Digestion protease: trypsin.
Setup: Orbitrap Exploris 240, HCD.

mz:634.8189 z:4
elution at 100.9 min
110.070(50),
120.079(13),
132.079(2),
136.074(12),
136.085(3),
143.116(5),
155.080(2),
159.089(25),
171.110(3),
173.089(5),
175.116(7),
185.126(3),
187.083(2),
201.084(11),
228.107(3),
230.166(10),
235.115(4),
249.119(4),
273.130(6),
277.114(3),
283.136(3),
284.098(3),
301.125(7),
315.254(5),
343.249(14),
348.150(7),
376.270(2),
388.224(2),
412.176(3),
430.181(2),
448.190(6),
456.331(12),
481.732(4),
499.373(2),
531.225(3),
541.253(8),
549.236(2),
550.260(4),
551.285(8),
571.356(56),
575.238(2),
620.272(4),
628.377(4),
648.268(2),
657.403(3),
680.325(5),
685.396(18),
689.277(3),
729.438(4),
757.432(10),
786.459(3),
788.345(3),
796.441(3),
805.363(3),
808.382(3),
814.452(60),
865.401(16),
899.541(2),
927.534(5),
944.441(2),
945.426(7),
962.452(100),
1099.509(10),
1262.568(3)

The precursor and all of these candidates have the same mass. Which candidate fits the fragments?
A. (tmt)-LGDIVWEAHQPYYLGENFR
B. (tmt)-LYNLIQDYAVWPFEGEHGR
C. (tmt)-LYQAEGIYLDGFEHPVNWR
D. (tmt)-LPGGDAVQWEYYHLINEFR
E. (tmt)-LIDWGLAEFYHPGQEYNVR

Best fit: E

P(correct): 0.99
Identified fragments: 110.070 [imm H] | 120.079 [imm F] | 136.074 [imm Y] | 143.116 [int GL-CO] | 155.080 [int PG] | 159.089 [imm W] | 171.110 [int GL] | 173.089 [int AE-CO] | 175.116 [y1+] | 185.126 [int LA] | 201.084 [int AE] | 230.166 [intact tag] | 235.115 [int HP] | 249.119 [int EF-CO] | 273.130 [int YH-CO] | 277.114 [int EF] | 283.136 [int PGQ] | 301.125 [int YH] | 315.254 [a1+] | 343.249 [b1+] | 348.150 [int AEF] | 388.224 [y3+] | 412.176 [int PGQE] | 448.190 [int FYH] | 456.331 [b2+] | 481.732 [y8++] | 541.253 [y9-H2O++] | 550.260 [y9++] | 551.285 [y4+] | 571.356 [b3+] | 575.238 [int PGQEY] | 680.325 [y5+] | 689.277 [int PGQEYN] | 729.438 [a4+] | 757.432 [b4+] | 786.459 [a5+] | 796.441 [b5-H2O+] | 805.363 [y13++] | 808.382 [y6+] | 814.452 [b5+] | 865.401 [y7+] | 899.541 [a6+] | 927.534 [b6+] | 944.441 [y8-H2O+] | 945.426 [y8-NH3+] | 962.452 [y8+] | 1099.509 [y9+] | 1262.568 [y10+]